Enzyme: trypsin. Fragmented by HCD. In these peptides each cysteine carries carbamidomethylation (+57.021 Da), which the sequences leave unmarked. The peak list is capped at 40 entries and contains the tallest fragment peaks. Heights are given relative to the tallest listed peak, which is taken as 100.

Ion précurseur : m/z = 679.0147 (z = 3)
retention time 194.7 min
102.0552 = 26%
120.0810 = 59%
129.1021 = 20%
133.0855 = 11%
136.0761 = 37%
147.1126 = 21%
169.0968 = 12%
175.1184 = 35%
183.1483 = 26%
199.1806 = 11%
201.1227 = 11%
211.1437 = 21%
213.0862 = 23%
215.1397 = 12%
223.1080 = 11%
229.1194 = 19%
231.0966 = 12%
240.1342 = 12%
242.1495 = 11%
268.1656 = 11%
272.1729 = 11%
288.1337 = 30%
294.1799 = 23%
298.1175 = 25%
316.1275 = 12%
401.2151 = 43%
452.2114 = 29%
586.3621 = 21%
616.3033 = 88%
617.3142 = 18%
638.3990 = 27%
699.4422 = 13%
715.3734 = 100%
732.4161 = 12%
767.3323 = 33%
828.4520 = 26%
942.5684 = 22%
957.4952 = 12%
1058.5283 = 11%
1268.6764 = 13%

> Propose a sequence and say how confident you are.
{"EWPDPAAPITEIVSQPER": "probable"}

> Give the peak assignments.
y1	175.1184
y3	401.2151
y5	616.3033
y6	715.3734
y7	828.4520
y8	957.4952
y11	1268.6764
b2	316.1275
b7	767.3323
b2-H2O	298.1175
a1	102.0552
a2	288.1337
int. PA	169.0968
int. PI-CO	183.1483
int. PI	211.1437
int. PD	213.0862
int. IT	215.1397
int. TE	231.0966
int. PAA	240.1342
int. PDPAA	452.2114

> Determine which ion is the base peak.
That's y6 at m/z 715.3734, in other words the last 6 residues (VSQPER), charge 1+.

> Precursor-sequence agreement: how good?
Taking 679.0092 as the calculated m/z, the error equals +8.1 ppm.

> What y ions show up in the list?
y1, y3, y5, y6, y7, y8 and y11.